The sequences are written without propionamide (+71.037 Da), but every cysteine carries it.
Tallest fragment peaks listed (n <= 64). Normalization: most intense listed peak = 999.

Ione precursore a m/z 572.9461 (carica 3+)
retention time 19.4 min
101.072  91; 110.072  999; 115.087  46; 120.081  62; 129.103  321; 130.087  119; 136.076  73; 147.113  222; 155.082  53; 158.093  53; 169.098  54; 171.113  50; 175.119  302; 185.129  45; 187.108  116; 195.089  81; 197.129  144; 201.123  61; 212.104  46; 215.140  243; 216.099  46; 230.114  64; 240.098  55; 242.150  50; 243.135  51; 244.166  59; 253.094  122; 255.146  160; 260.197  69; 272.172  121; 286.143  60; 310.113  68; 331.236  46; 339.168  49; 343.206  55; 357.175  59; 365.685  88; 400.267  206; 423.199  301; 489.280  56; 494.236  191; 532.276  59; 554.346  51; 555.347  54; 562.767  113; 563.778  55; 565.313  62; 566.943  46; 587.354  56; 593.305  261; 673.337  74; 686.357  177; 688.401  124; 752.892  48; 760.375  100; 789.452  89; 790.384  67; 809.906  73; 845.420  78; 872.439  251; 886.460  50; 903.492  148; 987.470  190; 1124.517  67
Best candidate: HGDIAVHDWGNDKPR, 0.99
Molecular formula: C74H109N25O23
Matched intensity: 55%
Bonds covered: 12 of 14
Measured neutral mass: 1715.816 Da
Residues whose order the peaks leave open: G10-D12
Fragment assignments: 110.07 -> immonium H, 158.09 -> y_1-NH3+, 171.11 -> internal-AV, 175.12 -> y_1+, 185.13 -> internal-IA, 195.09 -> b_2+, 212.10 -> b_4++, 253.09 -> internal-HD, 255.15 -> y_2-NH3+, 272.17 -> y_2+, 286.14 -> internal-GDI, 310.11 -> b_3+, 365.69 -> b_7++, 400.27 -> y_3+, 423.20 -> b_4+, 494.24 -> b_5+, 562.77 -> y_9++, 565.31 -> a_6+, 566.94 -> p-H2O+++, 593.31 -> b_6+, 686.36 -> y_6+, 790.38 -> y_14++, 872.44 -> y_7+, 987.47 -> y_8+, 1124.52 -> y_9+
Probable co-eluting peptide: ELNTTQQALK [z=2] - 147.11 -> y_1+, 243.14 -> b_2+, 260.20 -> y_2+, 331.24 -> y_3+, 357.18 -> b_3+, 587.35 -> y_5+, 688.40 -> y_6+, 789.45 -> y_7+, 903.49 -> y_8+

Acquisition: enzyme=trypsin. Acquisition was done on Q Exactive.